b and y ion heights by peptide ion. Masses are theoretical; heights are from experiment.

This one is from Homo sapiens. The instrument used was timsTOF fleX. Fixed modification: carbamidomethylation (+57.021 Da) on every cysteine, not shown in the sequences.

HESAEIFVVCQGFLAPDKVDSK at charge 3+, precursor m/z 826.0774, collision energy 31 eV
267.11; 96% "b2"
457.22; 100% "b8^2"
554.22; 47% "b5"
667.30; 49% "b6"
679.31; 56% "b12^2"
732.86; 80% "y13^2"
788.41; 60% "y7"
814.37; 62% "b7"
844.91; 68% "b15^2"
859.45; 37% "y8"
913.44; 46% "b8"
1012.51; 49% "b9"
1105.56; 26% "y20^2"
1122.04; 61% "b20^2"
1170.08; 50% "y21^2"

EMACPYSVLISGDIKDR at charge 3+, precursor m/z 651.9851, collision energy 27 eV
261.09; 37% "b2"
332.13; 42% "b3"
418.24; 46% "y3"
492.16; 43% "b4"
508.79; 62% "y9^2"
601.84; 89% "y11^2"
703.37; 42% "y6"
731.90; 100% "y13^2"
790.41; 31% "y7"
811.91; 61% "y14^2"
847.43; 99% "y15^2"
903.49; 30% "y8"
938.37; 42% "b8"
1016.57; 40% "y9"
1051.46; 38% "b9"
1202.67; 38% "y11"

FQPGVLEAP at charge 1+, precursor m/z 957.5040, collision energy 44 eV
430.21; 80% "b4"
529.28; 62% "b5"
642.36; 55% "b6"
682.38; 100% "y7"
771.40; 77% "b7"
842.44; 92% "b8"

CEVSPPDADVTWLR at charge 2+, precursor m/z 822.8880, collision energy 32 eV
288.20; 100% "y2"
290.08; 70% "b2"
389.15; 57% "b3"
474.28; 48% "y3"
476.18; 68% "b4"
573.23; 34% "b5"
575.33; 39% "y4"
674.40; 36% "y5"
971.38; 21% "b9"
975.49; 52% "y8"
1072.54; 8% "y9"
1169.59; 30% "y10"
1256.63; 15% "y11"
1355.70; 41% "y12"
1357.57; 39% "b12"

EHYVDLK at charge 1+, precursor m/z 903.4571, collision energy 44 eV
267.11; 100% "b2"
375.22; 8% "y3"
430.17; 48% "b3"
474.29; 50% "y4"
529.24; 38% "b4"
637.36; 41% "y5"
644.27; 58% "b5"
757.35; 25% "b6"
774.41; 17% "y6"

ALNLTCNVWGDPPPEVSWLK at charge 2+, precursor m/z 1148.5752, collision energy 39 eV
412.26; 75% "b4"
446.28; 100% "y3"
533.31; 59% "y4"
673.33; 12% "b6"
858.47; 45% "y7"
886.45; 52% "b8"
955.52; 40% "y8"
1052.58; 51% "y9"
1072.52; 19% "b9"
1244.57; 38% "b11"
1341.63; 10% "b12"
1410.71; 9% "y12"

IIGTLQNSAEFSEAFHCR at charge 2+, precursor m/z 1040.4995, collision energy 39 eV
472.21; 62% "y3"
690.31; 13% "y5"
740.43; 55% "b7"
898.50; 51% "b9"
1053.46; 100% "y8"
1174.61; 74% "b11"
1340.57; 79% "y11"

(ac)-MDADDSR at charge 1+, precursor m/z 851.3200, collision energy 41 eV
262.15; 100% "y2"
289.09; 10% "b2"
475.15; 42% "b4"
563.24; 17% "y5"

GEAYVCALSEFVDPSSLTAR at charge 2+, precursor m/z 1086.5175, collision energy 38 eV
634.35; 71% "y6"
680.27; 88% "b6"
731.40; 82% "y7"
846.43; 97% "y8"
864.39; 76% "b8"
945.50; 84% "y9"
1080.47; 66% "b10"
1308.64; 75% "y12"
1441.63; 100% "b13"
1625.72; 85% "b15"

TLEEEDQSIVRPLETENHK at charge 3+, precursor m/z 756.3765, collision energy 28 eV
344.18; 59% "b3"
562.30; 65% "y9^2"
611.83; 86% "y10^2"
628.30; 17% "y5"
711.89; 71% "y12^2"
757.35; 36% "y6"
820.41; 64% "b14^2"
897.95; 54% "y15^2"
962.47; 100% "y16^2"
1027.00; 52% "y17^2"
1083.54; 33% "y18^2"

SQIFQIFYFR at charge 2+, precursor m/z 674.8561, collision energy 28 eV
329.18; 83% "b3"
604.31; 100% "b5"
717.39; 91% "b6"
745.40; 62% "y5"
873.46; 78% "y6"
1020.53; 90% "y7"
1133.61; 68% "y8"

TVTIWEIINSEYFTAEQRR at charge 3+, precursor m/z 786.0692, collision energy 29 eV
302.17; 35% "b3"
415.26; 51% "b4"
459.28; 15% "y3"
601.33; 38% "b5"
730.38; 25% "b6"
757.37; 31% "y12^2"
813.92; 60% "y13^2"
843.46; 41% "b7"
878.44; 43% "y14^2"
971.48; 100% "y15^2"
1028.02; 30% "y16^2"
1078.54; 76% "y17^2"
1128.08; 28% "y18^2"

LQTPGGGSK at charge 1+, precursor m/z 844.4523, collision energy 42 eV
348.19; 94% "y4"
502.26; 100% "y6"
554.29; 63% "b6"
603.31; 51% "y7"
698.35; 48% "b8"